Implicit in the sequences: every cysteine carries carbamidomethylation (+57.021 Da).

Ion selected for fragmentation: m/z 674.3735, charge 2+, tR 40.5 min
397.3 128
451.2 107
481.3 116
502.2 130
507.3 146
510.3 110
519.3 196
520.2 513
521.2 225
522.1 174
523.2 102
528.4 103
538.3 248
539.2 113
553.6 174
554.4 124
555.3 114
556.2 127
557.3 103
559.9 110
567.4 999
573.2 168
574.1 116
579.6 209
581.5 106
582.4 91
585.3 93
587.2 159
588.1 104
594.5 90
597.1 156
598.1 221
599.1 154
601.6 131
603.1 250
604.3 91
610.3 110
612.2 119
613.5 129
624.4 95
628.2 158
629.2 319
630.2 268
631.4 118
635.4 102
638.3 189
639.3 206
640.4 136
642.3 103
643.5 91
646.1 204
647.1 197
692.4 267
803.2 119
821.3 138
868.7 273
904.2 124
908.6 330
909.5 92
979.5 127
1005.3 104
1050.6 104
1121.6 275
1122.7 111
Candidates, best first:
* IIAAASEGGANVFK [0.90]
Modified residues: none
Explained intensity: 17%
Cleavages seen: 8 of 13
Protein: aspartate--tRNA ligase (TCDM_08491, V5AS93)
Residues: 254-267
Organism: Trypanosoma cruzi
Residues whose order the peaks leave open: G9-A10, N11-K14
Matched peaks:
507.3: y4+
635.4: y6+
692.4: y7+
821.3: y8+
908.6: y9+
979.5: y10+
1050.6: y11+
1121.6: y12+
638.3: b7-H2O+
909.5: y9+ isotope
1122.7: y12+ isotope

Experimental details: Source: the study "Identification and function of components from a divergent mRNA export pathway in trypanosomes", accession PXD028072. Species sampled: Trypanosoma cruzi Dm28c. The digesting enzyme was trypsin. Measured on LTQ Orbitrap XL ETD. Expect fragment mass errors of up to 0.5 m/z.